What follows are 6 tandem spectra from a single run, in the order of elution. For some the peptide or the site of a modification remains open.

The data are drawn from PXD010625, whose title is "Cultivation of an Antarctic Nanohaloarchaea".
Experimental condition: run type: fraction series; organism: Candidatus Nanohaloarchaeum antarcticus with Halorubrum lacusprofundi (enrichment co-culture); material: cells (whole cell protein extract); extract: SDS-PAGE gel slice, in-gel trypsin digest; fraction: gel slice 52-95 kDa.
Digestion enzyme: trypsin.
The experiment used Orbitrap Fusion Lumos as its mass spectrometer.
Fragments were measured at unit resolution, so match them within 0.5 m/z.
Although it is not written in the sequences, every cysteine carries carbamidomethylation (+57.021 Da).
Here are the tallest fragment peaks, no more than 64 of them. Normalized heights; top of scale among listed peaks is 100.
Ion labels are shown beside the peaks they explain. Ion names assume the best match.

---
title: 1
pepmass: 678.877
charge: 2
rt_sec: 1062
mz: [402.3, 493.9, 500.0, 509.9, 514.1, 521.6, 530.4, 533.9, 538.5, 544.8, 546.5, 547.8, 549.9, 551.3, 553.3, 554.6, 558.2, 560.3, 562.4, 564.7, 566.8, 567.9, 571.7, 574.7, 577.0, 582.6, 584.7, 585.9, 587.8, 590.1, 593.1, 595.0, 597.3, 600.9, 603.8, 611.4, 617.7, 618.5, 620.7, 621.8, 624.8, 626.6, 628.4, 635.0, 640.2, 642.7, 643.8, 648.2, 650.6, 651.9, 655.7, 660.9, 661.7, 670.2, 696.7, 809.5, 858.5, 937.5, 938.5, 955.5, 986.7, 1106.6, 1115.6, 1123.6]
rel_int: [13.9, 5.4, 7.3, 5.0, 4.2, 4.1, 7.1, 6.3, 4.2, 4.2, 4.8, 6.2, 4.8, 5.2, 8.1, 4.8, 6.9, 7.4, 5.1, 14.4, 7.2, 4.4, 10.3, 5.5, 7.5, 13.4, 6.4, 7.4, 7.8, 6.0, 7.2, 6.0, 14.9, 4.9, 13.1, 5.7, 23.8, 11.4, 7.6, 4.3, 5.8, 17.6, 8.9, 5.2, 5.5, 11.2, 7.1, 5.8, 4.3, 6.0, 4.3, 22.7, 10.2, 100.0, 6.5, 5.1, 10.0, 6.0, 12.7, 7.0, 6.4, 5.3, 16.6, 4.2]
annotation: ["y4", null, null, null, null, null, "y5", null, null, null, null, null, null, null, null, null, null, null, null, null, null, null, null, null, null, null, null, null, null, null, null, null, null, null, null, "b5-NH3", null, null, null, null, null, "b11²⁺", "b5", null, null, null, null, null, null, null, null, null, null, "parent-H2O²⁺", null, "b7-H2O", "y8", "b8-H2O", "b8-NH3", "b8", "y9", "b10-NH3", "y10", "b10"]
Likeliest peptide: QIEKEQAKPAKS
ID confidence: almost certain

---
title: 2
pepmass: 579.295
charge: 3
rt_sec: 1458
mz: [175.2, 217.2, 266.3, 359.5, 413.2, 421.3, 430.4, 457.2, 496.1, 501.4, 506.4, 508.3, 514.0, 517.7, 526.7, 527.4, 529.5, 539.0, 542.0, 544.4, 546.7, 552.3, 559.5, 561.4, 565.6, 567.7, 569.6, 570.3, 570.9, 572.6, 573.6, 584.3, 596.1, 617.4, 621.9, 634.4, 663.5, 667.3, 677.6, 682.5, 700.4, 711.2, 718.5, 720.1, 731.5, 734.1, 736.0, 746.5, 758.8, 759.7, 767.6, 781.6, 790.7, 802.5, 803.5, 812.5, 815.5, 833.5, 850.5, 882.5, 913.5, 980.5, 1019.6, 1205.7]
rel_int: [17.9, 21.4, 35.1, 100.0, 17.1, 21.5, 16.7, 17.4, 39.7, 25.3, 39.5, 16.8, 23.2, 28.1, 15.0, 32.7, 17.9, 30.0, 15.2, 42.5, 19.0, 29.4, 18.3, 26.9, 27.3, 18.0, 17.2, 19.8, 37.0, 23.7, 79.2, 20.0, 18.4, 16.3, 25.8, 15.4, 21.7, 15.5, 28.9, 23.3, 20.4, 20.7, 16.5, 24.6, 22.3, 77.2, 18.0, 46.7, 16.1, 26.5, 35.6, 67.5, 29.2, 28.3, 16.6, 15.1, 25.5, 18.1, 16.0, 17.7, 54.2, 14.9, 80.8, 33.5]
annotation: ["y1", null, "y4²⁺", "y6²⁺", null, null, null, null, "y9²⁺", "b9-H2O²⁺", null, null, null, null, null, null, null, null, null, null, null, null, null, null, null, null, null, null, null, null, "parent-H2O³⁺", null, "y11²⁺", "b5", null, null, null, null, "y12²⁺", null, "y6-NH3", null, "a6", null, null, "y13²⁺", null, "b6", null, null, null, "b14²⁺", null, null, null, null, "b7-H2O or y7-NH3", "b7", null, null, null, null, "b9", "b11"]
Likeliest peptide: IRIYAESADADRAER
ID confidence: almost certain

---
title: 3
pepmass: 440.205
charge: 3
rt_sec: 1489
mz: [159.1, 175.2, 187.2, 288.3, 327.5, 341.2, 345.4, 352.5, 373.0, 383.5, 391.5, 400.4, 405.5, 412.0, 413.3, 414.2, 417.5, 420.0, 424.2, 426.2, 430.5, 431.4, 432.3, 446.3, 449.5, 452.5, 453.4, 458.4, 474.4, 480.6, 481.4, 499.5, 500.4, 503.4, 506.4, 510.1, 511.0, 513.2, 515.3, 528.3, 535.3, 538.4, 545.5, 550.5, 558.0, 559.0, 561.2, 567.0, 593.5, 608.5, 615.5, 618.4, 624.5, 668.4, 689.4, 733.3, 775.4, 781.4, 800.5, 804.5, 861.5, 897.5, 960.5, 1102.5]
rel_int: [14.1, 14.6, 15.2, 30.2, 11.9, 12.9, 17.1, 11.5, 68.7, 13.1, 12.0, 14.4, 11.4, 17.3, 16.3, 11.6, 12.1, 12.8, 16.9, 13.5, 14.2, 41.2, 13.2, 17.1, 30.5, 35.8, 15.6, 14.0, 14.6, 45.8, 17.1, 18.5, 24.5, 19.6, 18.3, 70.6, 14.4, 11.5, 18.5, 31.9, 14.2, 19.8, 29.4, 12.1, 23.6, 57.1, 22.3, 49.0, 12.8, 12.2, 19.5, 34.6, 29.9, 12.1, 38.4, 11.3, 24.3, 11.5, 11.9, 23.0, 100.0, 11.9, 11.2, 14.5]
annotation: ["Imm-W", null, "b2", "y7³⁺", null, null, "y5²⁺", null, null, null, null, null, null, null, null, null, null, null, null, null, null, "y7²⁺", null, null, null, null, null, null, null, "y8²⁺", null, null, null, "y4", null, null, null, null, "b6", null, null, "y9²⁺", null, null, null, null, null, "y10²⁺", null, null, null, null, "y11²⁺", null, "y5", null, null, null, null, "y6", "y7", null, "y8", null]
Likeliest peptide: ADGDVGDWEARK
ID confidence: almost certain

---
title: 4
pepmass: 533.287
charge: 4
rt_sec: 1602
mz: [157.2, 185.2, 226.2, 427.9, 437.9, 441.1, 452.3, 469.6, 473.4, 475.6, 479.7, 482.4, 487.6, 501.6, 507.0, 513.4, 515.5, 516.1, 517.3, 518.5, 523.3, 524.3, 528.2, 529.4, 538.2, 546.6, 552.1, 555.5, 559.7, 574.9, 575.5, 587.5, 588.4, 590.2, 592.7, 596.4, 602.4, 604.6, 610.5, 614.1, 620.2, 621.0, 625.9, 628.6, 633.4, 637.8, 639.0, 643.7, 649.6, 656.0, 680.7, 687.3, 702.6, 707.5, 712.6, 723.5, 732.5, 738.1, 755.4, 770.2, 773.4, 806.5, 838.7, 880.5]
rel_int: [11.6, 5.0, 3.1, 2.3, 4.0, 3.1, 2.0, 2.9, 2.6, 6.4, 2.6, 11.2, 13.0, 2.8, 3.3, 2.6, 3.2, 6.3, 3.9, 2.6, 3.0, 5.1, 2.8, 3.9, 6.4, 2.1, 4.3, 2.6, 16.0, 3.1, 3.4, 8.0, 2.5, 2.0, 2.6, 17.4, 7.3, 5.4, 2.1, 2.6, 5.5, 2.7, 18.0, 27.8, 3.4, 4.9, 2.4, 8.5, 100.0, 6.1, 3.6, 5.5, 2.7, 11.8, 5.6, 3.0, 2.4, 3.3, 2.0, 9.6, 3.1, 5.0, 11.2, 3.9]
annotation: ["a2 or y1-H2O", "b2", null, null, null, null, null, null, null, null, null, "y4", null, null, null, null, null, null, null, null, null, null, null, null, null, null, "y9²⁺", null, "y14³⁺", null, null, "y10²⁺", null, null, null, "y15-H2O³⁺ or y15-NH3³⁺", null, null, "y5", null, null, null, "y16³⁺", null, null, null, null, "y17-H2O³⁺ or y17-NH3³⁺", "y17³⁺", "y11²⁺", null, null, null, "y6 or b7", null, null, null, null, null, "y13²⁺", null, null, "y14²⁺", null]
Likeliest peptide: AIAAQHDLHATFM[Oxidation]PKPIPR
ID confidence: almost certain

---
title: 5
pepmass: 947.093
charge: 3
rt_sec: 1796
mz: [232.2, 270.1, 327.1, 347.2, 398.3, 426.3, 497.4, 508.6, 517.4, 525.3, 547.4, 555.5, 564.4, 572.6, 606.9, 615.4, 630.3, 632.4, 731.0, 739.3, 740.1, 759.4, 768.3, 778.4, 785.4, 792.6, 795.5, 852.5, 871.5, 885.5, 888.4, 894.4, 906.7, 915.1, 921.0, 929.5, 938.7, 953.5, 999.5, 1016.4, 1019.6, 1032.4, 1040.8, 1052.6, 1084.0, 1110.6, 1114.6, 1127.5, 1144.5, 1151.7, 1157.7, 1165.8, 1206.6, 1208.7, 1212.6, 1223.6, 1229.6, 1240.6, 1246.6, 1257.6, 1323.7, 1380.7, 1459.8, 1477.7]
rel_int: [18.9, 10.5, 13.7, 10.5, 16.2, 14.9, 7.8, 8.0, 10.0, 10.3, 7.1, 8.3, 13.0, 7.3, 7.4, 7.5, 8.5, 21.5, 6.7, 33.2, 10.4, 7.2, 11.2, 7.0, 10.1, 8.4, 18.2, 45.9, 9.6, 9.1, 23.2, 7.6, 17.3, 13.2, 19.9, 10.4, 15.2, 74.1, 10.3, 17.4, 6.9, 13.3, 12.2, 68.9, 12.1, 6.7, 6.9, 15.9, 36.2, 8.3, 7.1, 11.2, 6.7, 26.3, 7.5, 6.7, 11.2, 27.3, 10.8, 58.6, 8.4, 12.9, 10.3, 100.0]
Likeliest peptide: unknown

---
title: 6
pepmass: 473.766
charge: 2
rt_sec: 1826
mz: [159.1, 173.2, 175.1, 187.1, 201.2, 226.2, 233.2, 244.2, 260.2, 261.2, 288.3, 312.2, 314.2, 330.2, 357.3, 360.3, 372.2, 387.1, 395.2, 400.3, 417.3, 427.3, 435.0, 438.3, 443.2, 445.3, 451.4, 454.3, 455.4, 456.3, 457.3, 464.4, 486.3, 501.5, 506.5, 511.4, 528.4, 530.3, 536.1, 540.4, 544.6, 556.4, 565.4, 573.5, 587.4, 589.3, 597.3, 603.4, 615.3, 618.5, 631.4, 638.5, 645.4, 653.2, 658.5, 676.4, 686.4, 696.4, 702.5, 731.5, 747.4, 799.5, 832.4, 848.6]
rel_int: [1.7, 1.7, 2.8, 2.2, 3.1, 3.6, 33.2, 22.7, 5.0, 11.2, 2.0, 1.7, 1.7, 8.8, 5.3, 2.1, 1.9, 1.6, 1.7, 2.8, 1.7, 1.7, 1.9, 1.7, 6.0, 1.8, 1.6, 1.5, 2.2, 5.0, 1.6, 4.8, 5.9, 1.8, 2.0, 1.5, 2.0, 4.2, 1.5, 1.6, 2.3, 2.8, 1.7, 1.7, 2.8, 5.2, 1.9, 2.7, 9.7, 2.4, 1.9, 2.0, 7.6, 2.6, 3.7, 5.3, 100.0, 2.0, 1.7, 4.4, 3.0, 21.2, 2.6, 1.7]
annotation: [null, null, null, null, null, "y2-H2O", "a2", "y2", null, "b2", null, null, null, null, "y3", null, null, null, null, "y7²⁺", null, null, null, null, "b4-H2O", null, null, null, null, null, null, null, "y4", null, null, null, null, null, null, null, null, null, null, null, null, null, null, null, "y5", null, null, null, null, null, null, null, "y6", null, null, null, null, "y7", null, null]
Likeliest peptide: FLAEELPK
ID confidence: almost certain